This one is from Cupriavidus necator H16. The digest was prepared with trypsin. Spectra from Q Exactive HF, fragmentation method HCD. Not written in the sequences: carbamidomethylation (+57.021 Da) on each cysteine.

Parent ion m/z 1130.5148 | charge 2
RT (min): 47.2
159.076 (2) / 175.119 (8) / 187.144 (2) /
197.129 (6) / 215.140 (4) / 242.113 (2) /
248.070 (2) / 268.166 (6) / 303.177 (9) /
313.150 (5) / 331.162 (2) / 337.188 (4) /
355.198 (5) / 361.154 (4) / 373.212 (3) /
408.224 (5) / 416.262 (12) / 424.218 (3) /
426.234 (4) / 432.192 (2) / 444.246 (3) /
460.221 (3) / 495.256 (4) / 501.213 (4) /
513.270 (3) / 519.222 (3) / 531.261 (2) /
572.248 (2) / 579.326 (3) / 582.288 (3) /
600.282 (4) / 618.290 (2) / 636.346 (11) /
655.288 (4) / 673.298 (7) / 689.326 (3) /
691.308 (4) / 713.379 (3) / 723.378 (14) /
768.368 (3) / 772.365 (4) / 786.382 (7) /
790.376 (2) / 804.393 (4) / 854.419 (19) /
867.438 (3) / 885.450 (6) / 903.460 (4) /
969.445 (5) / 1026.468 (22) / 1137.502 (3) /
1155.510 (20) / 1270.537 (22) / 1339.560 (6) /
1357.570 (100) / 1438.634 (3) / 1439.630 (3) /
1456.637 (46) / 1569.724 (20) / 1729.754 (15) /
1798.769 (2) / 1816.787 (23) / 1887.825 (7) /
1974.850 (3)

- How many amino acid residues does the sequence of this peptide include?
  Peptide length = 21 residues.

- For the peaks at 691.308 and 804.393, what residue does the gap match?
  It works out to 113.085, which fits leucine or isoleucine (L/I) (residue mass 113.084).

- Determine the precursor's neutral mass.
  2259.015 Da; that is (m/z − 1.00728) times 2.

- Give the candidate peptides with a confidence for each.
  LTASASCLVSDEGDMSGYLQR (confidence 99%)

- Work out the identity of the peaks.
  [(175.119, "y1"), (303.177, "y2"), (416.262, "y3"), (579.326, "y4"), (636.346, "y5"), (723.378, "y6"), (854.419, "y7"), (969.445, "y8"), (1026.468, "y9"), (1155.510, "y10"), (1270.537, "y11"), (1357.570, "y12"), (1456.637, "y13"), (1569.724, "y14"), (1729.754, "y15"), (1816.787, "y16"), (1887.825, "y17"), (1974.850, "y18"), (215.140, "b2"), (373.212, "b4"), (444.246, "b5"), (691.308, "b7"), (804.393, "b8"), (903.460, "b9"), (1137.502, "y10-18"), (1339.560, "y12-18"), (1438.634, "y13-18"), (1798.769, "y16-18"), (197.129, "b2-18"), (268.166, "b3-18"), (355.198, "b4-18"), (426.234, "b5-18"), (513.270, "b6-18"), (673.298, "b7-18"), (786.382, "b8-18"), (885.450, "b9-18"), (187.144, "a2"), (159.076, "int. AS"), (248.070, "int. SC"), (331.162, "int. TASA"), (361.154, "int. SCL"), (432.192, "int. ASCL"), (460.221, "int. SCLV"), (1439.630, "y13-18 13C")]

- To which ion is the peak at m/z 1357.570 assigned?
  Peak m/z 1357.570 -> y12: the last 12 residues (SDEGDMSGYLQR), charge 1+.

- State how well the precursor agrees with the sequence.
  From the calculated m/z, 1130.5147, an error of +0.1 ppm follows.

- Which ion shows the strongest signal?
  mz=1357.570; ion=y12; description=the last 12 residues (SDEGDMSGYLQR), charge 1+

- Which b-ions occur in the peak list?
  b2, b4, b5, b7, b8 and b9.